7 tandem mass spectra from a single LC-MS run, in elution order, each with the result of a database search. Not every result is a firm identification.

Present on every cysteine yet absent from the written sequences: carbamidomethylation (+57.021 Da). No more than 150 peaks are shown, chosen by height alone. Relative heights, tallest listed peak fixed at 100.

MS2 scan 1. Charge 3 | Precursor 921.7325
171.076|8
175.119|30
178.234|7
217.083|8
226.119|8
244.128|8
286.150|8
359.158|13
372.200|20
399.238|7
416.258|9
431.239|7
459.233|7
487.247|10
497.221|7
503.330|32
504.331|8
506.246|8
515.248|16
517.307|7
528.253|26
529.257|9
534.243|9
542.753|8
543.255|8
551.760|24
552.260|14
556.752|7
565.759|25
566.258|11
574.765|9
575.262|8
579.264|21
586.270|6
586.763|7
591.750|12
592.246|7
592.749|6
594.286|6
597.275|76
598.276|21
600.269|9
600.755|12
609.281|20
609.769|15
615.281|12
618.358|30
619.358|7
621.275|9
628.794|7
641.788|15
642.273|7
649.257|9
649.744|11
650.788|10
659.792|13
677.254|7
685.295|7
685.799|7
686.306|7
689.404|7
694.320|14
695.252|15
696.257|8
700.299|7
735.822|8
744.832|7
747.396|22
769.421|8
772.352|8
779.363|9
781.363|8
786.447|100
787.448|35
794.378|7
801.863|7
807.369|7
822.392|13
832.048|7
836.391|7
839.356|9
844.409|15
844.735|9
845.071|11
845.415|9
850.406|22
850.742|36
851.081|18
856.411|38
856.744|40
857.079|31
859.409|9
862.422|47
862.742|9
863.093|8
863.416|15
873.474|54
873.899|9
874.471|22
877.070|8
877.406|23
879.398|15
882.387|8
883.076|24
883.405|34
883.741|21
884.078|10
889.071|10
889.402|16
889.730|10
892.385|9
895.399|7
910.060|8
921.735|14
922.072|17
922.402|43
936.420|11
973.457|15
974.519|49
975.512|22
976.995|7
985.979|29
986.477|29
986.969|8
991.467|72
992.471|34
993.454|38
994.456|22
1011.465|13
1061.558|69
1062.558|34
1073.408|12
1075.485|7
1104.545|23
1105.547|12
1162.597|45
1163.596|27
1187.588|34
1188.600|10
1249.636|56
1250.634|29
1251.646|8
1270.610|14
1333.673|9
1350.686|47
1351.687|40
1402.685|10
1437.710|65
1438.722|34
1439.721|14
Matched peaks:
175.119 y1+ +R
416.258 y3+ +LQ
517.307 y4+ +T
618.358 y5+ +T
689.404 y6+ +A
786.447 y7+ +P
873.474 y8+ +S
974.519 y9+ +T
1061.558 y10+ +S
1162.597 y11+ +T
1249.636 y12+ +S
1350.686 y13+ +T
1437.710 y14+ +S
985.979 y21++
372.200 b4+
459.233 b5+ +S
1073.408 b23++
286.150 y2-NH3+
399.238 y3-NH3+
769.421 y7-NH3+
1333.673 y13-NH3+
779.363 y15-NH3++
836.391 y17-NH3++
528.253 b6-H3PO4+
695.252 b7-H3PO4+
431.239 a5+
889.071 parent-H3PO4+++
226.119 PGA internal
529.257 b6-H3PO4+ 13C
619.358 y5+ 13C
696.257 b7-H3PO4+ 13C
787.448 y7+ 13C
874.471 y8+ 13C
889.402 parent-H3PO4+++ 13C
889.730 parent-H3PO4+++ 13C2
986.477 y21++ 13C
1062.558 y10+ 13C
1163.596 y11+ 13C
1250.634 y12+ 13C
1251.646 y12+ 13C2
1351.687 y13+ 13C
1438.722 y14+ 13C
1439.721 y14+ 13C2
Potential peptides:
#1 GASRSS[Phospho]S[Phospho]PGAGGGHSTSTSTSPATTLQR, 55%
#2 GASRSSS[Phospho]PGAGGGHS[Phospho]TSTSTSPATTLQR, 15%
#3 GASRS[Phospho]SS[Phospho]PGAGGGHSTSTSTSPATTLQR, 15%
#4 GASRSS[Phospho]SPGAGGGHS[Phospho]TSTSTSPATTLQR, 5%
Source protein: IQ motif and SEC7 domain-containing protein 2 (Iqsec2, Q5DU25)
Protein's organism: Mus musculus
Observed mass: 2762.176 Da

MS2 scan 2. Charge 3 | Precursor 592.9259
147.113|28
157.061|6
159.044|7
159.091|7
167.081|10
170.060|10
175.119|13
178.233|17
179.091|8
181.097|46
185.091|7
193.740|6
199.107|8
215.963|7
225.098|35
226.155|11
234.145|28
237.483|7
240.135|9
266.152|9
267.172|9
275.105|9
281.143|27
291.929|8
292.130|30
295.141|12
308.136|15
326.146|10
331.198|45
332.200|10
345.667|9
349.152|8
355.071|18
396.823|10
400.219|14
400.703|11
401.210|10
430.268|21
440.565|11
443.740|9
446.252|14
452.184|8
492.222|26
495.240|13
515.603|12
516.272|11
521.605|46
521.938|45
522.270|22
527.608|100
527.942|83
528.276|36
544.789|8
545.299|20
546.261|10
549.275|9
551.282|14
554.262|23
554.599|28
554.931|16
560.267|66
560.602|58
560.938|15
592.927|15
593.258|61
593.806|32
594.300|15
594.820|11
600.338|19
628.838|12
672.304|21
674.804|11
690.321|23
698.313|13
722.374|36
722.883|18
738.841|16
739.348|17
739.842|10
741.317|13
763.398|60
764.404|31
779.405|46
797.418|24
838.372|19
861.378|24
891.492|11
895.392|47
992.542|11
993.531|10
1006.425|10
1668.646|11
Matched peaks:
147.113 y1+ +K
234.145 y2+ +S
331.198 y3+ +P
698.313 y6+ +SLS[Phospho]
861.378 y7+ +Y
495.240 y8++ +K
225.098 b2+ +HS
326.146 b3+ +T
400.219 y4-H3PO4+
600.338 y6-H3PO4+
763.398 y7-H3PO4+
891.492 y8-H3PO4+
446.252 y8-H3PO4++
992.542 y9-H3PO4+
545.299 y10-H3PO4++
308.136 b3-H2O+
492.222 b5-H3PO4+
295.141 b6-H3PO4++
690.321 b7-H3PO4+
345.667 b7-H3PO4++
674.804 b12-H3PO4++
560.267 parent-H3PO4+++
592.927 parent+++
332.200 y3+ 13C
560.602 parent-H3PO4+++ 13C
560.938 parent-H3PO4+++ 13C2
764.404 y7-H3PO4+ 13C
Potential peptides:
#1 HSTPS[Phospho]PTKYSLS[Phospho]PSK, 90%
Mods: phosphorylation on S5 and phosphorylation on S12
Source protein: E3 SUMO-protein ligase RanBP2 (Ranbp2, Q9ERU9)
Protein's organism: Mus musculus
Observed mass: 1775.756 Da

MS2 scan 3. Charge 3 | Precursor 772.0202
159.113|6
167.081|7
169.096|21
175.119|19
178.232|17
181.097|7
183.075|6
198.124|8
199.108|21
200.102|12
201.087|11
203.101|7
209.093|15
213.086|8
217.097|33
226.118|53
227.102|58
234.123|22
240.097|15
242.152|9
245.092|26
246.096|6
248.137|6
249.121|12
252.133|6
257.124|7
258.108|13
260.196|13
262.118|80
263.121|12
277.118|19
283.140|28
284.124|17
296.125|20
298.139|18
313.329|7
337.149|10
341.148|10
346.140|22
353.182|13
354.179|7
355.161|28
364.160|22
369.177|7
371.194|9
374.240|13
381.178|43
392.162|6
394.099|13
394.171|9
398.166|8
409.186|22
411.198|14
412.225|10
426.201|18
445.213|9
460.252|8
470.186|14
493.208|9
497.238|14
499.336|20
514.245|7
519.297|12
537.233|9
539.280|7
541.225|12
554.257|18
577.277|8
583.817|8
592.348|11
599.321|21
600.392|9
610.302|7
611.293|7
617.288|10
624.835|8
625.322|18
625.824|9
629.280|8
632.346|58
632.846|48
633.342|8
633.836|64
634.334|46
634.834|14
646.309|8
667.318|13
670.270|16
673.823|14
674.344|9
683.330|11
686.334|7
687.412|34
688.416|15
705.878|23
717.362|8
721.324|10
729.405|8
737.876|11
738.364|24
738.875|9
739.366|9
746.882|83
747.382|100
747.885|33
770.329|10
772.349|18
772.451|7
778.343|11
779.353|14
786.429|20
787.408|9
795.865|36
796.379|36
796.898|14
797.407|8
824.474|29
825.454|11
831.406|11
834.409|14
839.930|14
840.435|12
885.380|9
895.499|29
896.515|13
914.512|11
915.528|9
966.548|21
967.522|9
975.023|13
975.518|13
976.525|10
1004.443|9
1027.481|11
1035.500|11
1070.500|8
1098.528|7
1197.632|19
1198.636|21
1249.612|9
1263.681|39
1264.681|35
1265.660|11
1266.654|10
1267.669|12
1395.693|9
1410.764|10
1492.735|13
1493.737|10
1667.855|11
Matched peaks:
260.196 y2+ +LK
374.240 y3+ +N
592.348 y5+ +FA
729.405 y6+ +H
786.429 y7+ +G
914.512 y8+ +K
1197.632 y11+ +PGE
599.321 y11++
795.865 y14++ +PES[Phospho]
262.118 b2+ +FN
409.186 b3+ +F
633.836 y12-H3PO4++
673.823 y12-H2O++
1395.693 y13-H3PO4+
1492.735 y14-H3PO4+
746.882 y14-H3PO4++
839.930 y16-H3PO4++
245.092 b2-NH3+
392.162 b3-NH3+
1035.500 b19-H3PO4++
234.123 a2+
284.124 PGE internal
394.099 PES[Phospho] internal
246.096 b2-NH3+ 13C
263.121 b2+ 13C
634.334 y12-H3PO4++ 13C
634.834 y12-H3PO4++ 13C2
747.382 y14-H3PO4++ 13C
747.885 y14-H3PO4++ 13C2
840.435 y16-H3PO4++ 13C
1198.636 y11+ 13C
1493.737 y14-H3PO4+ 13C
Potential peptides:
#1 FNFESVPES[Phospho]PGEKGHFANLK, 99%
Mods: phosphorylation on S9
Source protein: Trafficking protein particle complex subunit 9 (Trappc9, Q3U0M1)
Protein's organism: Mus musculus
Observed mass: 2313.039 Da

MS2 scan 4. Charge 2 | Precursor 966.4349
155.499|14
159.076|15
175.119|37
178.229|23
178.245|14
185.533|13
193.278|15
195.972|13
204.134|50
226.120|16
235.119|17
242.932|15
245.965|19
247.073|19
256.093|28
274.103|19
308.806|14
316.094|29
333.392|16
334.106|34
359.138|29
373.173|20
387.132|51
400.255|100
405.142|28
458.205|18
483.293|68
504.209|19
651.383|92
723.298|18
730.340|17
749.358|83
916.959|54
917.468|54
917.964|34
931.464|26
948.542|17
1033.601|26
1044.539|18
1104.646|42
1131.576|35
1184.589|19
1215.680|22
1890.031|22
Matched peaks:
204.134 y2+ +GK
400.255 y4+ +PV
749.358 y7+ +PAT[Phospho]
247.073 b2+ +MD
334.106 b3+ +S
405.142 b4+ +A
504.209 b5+ +V
483.293 y5-H3PO4+
651.383 y7-H3PO4+
931.464 y9-H3PO4+
1044.539 y10-H3PO4+
1131.576 y11-H3PO4+
316.094 b3-H2O+
387.132 b4-H2O+
159.076 SA internal
256.093 DSA-H2O internal
274.103 DSA internal
373.173 DSAV internal
Potential peptides:
#1 MDSAVQASLS[Phospho]LPAT[Phospho]PVGK, 90%
#2 MDSAVQAS[Phospho]LSLPAT[Phospho]PVGK, 5%
Mods: phosphorylation on S10 and phosphorylation on T14
Source protein: Nuclear distribution protein nudE-like 1 (Ndel1, Q9ERR1)
Protein's organism: Mus musculus
Observed mass: 1930.855 Da

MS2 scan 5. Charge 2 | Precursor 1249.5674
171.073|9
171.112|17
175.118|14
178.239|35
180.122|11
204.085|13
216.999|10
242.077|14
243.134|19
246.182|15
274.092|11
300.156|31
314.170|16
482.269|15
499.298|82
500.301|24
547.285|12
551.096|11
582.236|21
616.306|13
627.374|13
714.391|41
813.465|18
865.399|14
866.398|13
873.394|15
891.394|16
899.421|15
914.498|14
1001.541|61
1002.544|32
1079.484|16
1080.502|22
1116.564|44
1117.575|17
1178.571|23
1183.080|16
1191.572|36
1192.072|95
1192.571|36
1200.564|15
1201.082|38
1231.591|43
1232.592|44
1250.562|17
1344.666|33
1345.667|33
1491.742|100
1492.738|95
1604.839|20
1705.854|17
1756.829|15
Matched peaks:
175.118 y1+ +R
499.298 y4+ +PNL
714.391 y6+ +SQ
813.465 y7+ +V
914.498 y8+ +T
1001.541 y9+ +S
1116.564 y10+ +D
1231.591 y11+ +D
616.306 y11++
1344.666 y12+ +L
1491.742 y13+ +F
1604.839 y14+ +I
1705.854 y15+ +T
482.269 y4-NH3+
1200.564 parent-H3PO4++
500.301 y4+ 13C
1002.544 y9+ 13C
1117.575 y10+ 13C
1232.592 y11+ 13C
1345.667 y12+ 13C
1492.738 y13+ 13C
Potential peptides:
#1 KYSS[Phospho]CSTIFLDDSTVSQPNLR, 30%
#2 KYS[Phospho]SCSTIFLDDSTVSQPNLR, 30%
#3 KYSSCS[Phospho]TIFLDDSTVSQPNLR, 20%
#4 KY[Phospho]SSCSTIFLDDSTVSQPNLR, 10%
Source protein: Cyclin-Y-like protein 1 (Ccnyl1, D3YUJ3)
Protein's organism: Mus musculus
Observed mass: 2497.120 Da

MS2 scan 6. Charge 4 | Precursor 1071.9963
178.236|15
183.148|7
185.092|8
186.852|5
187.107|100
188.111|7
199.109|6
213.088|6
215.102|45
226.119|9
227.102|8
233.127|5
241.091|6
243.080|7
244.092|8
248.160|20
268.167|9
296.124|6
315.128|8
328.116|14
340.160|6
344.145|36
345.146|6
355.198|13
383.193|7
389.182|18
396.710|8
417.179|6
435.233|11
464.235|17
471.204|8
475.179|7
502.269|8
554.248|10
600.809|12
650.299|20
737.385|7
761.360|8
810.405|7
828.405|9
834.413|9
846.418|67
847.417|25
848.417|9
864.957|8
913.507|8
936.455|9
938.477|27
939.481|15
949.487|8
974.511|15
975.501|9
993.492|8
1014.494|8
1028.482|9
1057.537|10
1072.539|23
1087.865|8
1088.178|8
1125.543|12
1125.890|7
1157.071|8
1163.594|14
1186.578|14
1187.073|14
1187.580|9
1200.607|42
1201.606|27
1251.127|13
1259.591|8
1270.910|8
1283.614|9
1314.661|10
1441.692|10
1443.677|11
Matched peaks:
248.160 y2+ +TK
464.235 y4+ +SE
650.299 y6+ +AD
846.418 y8+ +PV
974.511 y9+ +K
1200.607 y11+ +PE
600.809 y11++
1443.677 y13+ +NE
1186.578 y21++
1314.661 y23++ +KK
1270.910 y33+++
215.102 b2+ +DV
344.145 b3+ +E
475.179 b4+ +M
828.405 y8-H2O+
187.107 a2+
199.109 EP-CO internal
227.102 EP internal
244.092 EN internal
268.167 PVA internal
315.128 AQD internal
355.198 PEK internal
383.193 PVAD internal
389.182 EMK internal
417.179 VEMG internal
188.111 a2+ 13C
345.146 b3+ 13C
847.417 y8+ 13C
848.417 y8+ 13C2
1187.073 y21++ 13C
1187.580 y21++ 13C2
1201.606 y11+ 13C
Potential peptides:
#1 DVEMGNS[Phospho]VIEENEMKKPYQLIAQDNEPEKPVADSETK, 90%
Mods: phosphorylation on S7
Source protein: Excitatory amino acid transporter 1 (Slc1a3, P56564)
Protein's organism: Mus musculus
Observed mass: 4283.956 Da

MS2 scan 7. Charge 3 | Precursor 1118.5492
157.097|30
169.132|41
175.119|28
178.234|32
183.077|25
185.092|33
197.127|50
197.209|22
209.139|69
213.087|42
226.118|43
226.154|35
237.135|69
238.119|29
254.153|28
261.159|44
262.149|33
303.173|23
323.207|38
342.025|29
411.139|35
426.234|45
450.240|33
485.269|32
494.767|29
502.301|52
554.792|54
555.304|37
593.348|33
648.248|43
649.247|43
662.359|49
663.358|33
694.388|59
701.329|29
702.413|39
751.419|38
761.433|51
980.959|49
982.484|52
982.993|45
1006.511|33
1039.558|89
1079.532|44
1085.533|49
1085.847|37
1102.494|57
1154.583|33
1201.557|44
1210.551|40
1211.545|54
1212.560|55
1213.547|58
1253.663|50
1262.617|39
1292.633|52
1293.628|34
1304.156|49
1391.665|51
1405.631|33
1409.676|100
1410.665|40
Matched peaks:
175.119 y1+ +R
262.149 y2+ +S
593.348 y5+ +FAL
694.388 y6+ +T
1039.558 y9+ +PTF
237.135 b2+ +HV
662.359 b7+
761.433 b8+ +V
554.792 y10-H2O++
494.767 b11-H3PO4++
1391.665 b15-H3PO4+
209.139 a2+
426.234 PASAV internal
663.358 b7+ 13C
Potential peptides:
#1 HVPASAVVSS[Phospho]AMNSAPVLGTSPSSPTFTFALSR, 25%
#2 HVPASAVVS[Phospho]SAMNSAPVLGTSPSSPTFTFALSR, 25%
#3 HVPASAVVSSAMNSAPVLGTSPSS[Phospho]PTFTFALSR, 20%
#4 HVPASAVVSSAMNSAPVLGTS[Phospho]PSSPTFTFALSR, 10%
#5 other, 20%
Observed mass: 3352.626 Da

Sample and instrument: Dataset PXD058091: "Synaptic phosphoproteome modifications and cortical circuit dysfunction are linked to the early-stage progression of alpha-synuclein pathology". The sample material stems from Mus musculus. Mice were injected in the cortex or striatum with mouse alpha-synuclein preformed fibrils (PFFs) or monomeric alpha-synuclein as control to model early synucleinopathy. Phosphoproteomics of sensorimotor cortex homogenates 3 months post-injection compares PFF- versus monomer-injected animals for each injection site. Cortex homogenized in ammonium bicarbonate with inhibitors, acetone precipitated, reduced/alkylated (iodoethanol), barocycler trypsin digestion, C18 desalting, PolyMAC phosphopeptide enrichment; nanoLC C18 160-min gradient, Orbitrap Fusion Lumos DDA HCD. Experimental condition: strain: C57; material: sensorimotor cortex homogenate; treatment: alpha-synuclein preformed fibrils; time: 3 months post-injection; extract: phosphopeptide enrichment (PolyMAC). The proteins underwent trypsin digestion. MS instrument: Orbitrap Fusion Lumos | fragmentation: HCD.